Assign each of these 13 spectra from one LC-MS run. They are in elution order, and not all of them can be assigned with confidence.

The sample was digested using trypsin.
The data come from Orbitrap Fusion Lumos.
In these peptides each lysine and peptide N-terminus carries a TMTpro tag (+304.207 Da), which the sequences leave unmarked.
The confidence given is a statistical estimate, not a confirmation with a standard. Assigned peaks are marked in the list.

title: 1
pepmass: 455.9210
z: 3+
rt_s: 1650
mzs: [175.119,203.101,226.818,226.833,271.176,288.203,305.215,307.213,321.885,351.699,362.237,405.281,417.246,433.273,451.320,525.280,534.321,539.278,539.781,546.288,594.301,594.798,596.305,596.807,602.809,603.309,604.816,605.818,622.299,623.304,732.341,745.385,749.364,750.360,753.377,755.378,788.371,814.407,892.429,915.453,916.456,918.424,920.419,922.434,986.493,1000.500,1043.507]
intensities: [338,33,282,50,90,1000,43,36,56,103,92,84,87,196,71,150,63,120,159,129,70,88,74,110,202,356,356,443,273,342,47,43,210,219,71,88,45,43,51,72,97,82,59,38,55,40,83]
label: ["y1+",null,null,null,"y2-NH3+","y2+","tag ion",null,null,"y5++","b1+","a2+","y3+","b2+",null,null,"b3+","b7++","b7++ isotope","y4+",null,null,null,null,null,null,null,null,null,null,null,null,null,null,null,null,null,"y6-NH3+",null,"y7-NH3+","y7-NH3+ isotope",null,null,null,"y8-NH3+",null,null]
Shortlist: {"GATEREELR as its M+1 isotope": "99%"}

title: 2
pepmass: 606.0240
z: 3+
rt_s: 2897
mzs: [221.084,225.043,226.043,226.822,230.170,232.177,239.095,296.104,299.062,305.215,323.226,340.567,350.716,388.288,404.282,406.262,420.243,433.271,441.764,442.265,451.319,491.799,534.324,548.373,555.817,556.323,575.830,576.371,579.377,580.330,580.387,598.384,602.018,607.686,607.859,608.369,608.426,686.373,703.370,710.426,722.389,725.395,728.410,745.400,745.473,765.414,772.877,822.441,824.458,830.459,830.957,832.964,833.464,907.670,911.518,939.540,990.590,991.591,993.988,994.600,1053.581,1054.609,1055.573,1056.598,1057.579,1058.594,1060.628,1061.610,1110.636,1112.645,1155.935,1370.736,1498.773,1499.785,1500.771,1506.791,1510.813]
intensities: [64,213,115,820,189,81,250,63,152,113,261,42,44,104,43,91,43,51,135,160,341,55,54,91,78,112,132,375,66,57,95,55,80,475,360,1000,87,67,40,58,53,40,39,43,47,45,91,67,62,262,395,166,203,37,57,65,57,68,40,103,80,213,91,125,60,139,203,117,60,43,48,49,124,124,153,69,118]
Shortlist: unassigned

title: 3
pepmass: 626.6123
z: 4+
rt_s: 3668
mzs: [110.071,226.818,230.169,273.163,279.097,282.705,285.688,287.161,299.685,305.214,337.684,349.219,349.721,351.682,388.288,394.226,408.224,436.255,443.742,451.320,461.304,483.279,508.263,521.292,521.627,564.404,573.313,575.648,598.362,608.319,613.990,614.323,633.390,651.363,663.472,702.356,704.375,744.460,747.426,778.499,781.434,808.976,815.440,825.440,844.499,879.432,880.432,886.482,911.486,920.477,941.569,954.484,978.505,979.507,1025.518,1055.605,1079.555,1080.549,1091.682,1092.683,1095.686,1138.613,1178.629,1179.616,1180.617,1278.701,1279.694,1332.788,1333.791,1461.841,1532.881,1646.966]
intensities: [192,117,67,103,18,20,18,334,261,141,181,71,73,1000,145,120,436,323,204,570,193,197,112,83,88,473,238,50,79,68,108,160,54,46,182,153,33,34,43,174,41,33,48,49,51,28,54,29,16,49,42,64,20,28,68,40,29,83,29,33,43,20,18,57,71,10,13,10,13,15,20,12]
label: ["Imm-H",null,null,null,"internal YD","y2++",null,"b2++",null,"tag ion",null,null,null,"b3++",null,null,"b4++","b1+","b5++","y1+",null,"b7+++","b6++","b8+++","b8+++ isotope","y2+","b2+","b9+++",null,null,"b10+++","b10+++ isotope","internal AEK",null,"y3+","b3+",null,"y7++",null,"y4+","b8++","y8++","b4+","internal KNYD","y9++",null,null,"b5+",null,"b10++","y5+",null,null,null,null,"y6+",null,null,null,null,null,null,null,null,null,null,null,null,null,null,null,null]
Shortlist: {"MHELAEKNYDVIK as its M+1 isotope": "99%"}

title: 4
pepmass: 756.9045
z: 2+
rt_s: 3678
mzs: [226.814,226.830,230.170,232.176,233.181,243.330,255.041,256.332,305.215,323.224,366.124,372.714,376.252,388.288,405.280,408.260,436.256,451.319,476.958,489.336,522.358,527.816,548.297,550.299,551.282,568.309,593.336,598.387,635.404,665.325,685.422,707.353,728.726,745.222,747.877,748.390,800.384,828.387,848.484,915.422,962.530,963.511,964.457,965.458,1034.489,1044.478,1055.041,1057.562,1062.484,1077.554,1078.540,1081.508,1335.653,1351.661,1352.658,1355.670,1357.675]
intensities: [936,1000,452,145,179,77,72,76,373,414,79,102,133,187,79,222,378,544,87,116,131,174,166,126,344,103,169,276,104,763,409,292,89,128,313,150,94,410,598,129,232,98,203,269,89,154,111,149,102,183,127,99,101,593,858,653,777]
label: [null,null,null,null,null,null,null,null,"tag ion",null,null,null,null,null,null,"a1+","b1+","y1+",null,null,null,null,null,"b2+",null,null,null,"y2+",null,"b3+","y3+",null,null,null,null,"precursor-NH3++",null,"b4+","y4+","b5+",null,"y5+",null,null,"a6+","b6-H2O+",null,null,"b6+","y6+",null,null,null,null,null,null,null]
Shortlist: {"MNN[Deamidated]YSFK": "75%", "MN[Deamidated]NYSFK": "25%"}
These differ only in where the modification sits.
Source protein: Putative Ni,Fe-hydrogenase I cytochrome b subunit (Bd1410, Q6MN52)
Protein's organism: Bdellovibrio bacteriovorus

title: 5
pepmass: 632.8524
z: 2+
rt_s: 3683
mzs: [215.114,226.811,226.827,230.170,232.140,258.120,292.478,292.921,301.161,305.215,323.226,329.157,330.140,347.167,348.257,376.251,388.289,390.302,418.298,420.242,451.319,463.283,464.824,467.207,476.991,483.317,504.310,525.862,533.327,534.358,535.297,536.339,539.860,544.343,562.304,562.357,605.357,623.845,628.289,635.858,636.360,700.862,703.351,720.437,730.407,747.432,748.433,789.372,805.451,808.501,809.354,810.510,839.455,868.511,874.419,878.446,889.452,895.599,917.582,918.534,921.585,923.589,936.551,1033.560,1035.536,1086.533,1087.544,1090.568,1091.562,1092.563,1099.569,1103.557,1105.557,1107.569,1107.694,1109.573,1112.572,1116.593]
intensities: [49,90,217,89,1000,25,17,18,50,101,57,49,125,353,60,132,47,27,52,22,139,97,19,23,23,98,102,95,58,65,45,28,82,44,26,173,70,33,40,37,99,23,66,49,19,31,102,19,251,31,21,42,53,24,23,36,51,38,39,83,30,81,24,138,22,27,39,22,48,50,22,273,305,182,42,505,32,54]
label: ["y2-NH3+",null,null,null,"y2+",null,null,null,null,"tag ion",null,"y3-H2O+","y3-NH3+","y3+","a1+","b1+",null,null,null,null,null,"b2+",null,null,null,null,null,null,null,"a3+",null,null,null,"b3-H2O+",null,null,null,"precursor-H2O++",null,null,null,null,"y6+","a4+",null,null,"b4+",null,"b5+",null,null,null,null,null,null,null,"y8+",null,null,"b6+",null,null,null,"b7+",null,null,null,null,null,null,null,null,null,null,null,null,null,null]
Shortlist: {"ASVWGIN[Deamidated]GR": "99%"}
Mass error: +0.5 ppm

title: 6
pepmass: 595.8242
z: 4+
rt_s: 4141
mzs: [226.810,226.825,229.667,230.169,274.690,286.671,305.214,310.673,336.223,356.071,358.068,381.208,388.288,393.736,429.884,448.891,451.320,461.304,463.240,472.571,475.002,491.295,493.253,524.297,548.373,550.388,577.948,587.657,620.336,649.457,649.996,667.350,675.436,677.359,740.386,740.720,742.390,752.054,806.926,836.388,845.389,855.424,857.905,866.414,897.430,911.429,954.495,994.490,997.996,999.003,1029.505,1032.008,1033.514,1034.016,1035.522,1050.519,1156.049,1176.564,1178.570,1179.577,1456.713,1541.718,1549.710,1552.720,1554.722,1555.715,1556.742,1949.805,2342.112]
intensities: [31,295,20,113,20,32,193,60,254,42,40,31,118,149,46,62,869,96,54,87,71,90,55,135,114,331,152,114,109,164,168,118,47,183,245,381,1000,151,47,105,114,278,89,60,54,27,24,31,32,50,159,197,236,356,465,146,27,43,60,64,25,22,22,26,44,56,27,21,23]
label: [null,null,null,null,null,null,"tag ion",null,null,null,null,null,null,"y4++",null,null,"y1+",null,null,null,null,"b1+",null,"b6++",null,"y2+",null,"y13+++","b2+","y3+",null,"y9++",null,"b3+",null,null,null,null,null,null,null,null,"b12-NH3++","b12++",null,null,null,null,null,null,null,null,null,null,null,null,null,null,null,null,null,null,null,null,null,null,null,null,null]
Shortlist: {"WEGITRPYSAEDVVK plus a sodium ion in place of a proton (+21.982 Da), site not determined": "90%"}

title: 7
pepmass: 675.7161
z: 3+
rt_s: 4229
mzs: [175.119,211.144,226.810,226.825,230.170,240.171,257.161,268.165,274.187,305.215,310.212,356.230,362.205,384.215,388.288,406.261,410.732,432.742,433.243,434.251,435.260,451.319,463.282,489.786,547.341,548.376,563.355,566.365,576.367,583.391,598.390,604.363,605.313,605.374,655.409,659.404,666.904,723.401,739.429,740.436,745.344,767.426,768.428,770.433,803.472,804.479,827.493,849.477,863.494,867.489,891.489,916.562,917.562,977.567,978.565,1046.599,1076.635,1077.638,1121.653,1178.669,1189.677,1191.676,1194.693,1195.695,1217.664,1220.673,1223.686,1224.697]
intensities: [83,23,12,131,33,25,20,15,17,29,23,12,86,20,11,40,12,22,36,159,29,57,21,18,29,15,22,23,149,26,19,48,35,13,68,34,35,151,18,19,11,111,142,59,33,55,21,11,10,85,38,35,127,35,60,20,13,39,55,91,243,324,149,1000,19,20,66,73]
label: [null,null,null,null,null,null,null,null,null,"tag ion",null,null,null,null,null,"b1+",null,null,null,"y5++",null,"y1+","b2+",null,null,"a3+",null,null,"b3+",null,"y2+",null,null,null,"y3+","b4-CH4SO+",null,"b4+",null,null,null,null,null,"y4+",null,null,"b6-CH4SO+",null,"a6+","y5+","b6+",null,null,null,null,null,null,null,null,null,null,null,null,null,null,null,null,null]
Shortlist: {"TGLM[Oxidation]PAPGLPN[Deamidated]GFK": "80%", "anything else": "20%"}

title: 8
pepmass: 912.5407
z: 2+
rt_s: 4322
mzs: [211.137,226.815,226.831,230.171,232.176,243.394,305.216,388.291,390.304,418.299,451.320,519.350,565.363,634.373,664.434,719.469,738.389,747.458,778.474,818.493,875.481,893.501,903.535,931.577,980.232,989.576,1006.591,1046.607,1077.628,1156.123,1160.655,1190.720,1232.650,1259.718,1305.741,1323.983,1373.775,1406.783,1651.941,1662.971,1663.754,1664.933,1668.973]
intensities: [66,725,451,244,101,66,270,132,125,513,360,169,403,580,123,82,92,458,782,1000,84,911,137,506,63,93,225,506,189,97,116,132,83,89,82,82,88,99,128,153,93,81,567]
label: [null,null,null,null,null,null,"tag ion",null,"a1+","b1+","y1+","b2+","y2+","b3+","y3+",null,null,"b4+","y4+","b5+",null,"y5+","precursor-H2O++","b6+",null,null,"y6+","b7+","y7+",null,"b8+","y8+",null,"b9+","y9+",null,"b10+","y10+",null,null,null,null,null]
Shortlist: {"LTDLAIN[Deamidated]NVNK": "50%", "LTDLALN[Deamidated]NVNK": "50%"}
These differ only by I and L, which have the same mass.

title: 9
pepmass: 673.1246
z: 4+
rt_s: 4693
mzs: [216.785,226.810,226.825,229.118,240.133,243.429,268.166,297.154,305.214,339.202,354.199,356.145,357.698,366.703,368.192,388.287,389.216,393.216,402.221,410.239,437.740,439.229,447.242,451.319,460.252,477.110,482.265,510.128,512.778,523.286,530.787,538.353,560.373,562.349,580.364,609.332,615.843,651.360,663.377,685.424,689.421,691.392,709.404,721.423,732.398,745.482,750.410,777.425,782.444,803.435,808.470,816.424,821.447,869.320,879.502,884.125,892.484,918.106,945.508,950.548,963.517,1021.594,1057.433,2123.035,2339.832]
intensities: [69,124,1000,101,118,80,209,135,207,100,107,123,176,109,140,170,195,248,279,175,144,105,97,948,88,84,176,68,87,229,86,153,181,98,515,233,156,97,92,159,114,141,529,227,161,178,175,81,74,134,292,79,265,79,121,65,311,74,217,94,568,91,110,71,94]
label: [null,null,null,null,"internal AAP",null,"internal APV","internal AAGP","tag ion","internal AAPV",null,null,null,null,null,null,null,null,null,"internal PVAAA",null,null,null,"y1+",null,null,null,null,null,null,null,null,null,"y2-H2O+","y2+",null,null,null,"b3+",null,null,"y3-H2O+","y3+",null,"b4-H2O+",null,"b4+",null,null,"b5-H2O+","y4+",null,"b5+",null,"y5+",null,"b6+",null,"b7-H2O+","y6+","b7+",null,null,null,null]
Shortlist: {"W[Oxidation]GVSAAAPVAAAAAGPAAAVEEK": "70%", "anything else": "30%"}

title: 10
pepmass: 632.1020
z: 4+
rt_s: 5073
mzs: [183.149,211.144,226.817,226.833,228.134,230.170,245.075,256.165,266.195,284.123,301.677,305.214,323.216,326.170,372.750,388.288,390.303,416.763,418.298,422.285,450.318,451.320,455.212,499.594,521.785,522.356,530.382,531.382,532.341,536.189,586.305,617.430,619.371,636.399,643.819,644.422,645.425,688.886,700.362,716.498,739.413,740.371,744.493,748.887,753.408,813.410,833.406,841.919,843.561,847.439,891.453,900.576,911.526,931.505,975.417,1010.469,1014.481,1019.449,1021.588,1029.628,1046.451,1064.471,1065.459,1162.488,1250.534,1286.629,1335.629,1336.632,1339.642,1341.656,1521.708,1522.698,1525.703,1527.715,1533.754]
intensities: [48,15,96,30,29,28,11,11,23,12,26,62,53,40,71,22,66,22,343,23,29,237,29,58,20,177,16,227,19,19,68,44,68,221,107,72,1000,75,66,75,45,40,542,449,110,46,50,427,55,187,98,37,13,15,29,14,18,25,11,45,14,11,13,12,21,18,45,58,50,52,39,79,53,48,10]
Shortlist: no peptide assigned

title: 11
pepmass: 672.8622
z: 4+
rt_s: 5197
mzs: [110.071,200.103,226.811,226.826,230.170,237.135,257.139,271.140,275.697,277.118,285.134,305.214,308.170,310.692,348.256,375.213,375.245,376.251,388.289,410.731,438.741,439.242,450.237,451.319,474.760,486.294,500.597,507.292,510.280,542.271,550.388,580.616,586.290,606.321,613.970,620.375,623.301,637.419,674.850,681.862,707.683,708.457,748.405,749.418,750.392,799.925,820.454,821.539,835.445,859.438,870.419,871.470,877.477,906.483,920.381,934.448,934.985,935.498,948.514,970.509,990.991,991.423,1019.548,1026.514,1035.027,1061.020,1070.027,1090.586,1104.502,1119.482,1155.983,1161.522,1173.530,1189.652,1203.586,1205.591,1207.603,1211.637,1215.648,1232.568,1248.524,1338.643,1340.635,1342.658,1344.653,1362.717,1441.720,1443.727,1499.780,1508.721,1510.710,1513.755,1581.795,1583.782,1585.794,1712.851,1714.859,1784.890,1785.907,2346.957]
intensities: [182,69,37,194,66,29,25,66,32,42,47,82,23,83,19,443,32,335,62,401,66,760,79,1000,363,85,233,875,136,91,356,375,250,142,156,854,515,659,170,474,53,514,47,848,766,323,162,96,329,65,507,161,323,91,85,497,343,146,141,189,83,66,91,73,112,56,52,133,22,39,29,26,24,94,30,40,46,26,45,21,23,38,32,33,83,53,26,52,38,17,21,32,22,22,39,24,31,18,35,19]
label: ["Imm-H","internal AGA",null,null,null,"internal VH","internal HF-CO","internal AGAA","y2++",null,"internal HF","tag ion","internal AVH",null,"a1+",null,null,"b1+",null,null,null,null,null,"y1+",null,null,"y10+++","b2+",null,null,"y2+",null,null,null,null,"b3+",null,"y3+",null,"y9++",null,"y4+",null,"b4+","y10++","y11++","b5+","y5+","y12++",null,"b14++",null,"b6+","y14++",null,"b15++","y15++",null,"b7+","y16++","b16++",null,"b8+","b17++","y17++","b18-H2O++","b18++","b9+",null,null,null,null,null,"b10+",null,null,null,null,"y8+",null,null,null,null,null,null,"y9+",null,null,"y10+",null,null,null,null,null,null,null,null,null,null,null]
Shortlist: {"AMIEAGAAAVHFEDQLASVK plus a sodium ion in place of a proton (+21.982 Da), site not determined": "90%"}

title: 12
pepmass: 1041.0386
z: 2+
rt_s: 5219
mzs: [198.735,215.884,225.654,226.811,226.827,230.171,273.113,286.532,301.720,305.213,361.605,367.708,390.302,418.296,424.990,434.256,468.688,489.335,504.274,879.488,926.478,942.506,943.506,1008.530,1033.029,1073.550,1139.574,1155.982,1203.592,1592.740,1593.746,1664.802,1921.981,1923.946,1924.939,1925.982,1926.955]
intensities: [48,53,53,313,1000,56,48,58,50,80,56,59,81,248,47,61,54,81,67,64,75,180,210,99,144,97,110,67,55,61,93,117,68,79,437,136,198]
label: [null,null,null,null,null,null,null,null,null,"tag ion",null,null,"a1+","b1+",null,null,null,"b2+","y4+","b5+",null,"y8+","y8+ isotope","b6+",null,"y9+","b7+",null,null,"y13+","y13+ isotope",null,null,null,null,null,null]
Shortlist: {"LAFNQ[Deamidated]EMPPLMSIER": "70%", "LAFN[Deamidated]QEMPPLMSIER": "25%"}
These differ only in where the modification sits.

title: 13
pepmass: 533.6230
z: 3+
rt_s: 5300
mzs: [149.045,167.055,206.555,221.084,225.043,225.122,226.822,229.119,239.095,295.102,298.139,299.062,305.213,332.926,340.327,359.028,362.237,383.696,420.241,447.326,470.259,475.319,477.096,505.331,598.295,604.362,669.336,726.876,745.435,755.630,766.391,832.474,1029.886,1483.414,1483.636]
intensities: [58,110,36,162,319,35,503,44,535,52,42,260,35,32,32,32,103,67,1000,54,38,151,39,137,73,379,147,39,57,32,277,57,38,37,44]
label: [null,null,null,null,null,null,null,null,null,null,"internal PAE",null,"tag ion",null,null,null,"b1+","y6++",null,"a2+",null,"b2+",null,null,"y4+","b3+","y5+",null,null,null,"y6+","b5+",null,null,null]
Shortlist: {"GLEIDPAEFFR as its M+1 isotope": "99%"}
Source protein: Tryptophan halogenase (prnA, Q6MN71)
Protein's organism: Bdellovibrio bacteriovorus